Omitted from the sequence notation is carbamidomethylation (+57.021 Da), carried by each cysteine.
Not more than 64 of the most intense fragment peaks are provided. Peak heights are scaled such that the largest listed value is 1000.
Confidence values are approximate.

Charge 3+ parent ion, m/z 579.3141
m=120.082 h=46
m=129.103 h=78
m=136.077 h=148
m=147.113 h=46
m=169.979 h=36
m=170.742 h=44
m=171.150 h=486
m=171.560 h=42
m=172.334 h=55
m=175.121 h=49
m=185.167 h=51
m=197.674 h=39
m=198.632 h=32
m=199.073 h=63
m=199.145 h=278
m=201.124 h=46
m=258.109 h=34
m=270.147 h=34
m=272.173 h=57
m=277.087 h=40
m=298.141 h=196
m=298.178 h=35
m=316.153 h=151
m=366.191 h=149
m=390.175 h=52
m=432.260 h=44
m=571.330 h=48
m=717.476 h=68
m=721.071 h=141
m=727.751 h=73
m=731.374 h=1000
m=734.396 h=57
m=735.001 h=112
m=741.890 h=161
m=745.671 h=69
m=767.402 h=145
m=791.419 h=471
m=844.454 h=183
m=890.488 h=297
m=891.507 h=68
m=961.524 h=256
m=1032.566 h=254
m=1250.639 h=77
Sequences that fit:
  VVVTSSMAAVGYNGKPR: almost certain, 99%
Modified residues: none
Share of listed intensity explained: 43%
Backbone bonds with an ion: 10 of 16
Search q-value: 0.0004
Neutral mass: 1734.920 Da
Identified fragments:
* 175.12 = y1
* 272.17 = y2
* 571.33 = y5
* 734.40 = y6
* 791.42 = y7
* 890.49 = y8
* 961.52 = y9
* 1032.57 = y10
* 1250.64 = y12
* 199.15 = b2
* 171.15 = a2
* 201.12 = internal VT
* 136.08 = immonium Y

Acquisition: Species of origin: Arabidopsis thaliana. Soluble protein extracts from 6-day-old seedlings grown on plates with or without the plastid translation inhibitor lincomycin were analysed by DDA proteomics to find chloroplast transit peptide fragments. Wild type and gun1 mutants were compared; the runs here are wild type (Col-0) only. Soluble proteins from ground 6 DAS seedlings in HEPES buffer, short SDS-PAGE, in-gel trypsin digestion; nanoLC on a 40 cm C18 column, 60 min gradient, Q Exactive HF DDA (top 30). Sample details: strain: Col-0; genotype: wild type; material: seedlings (cotyledons); treatment: lincomycin; time: 6 days after sowing; extract: soluble protein fraction. The protease here was trypsin.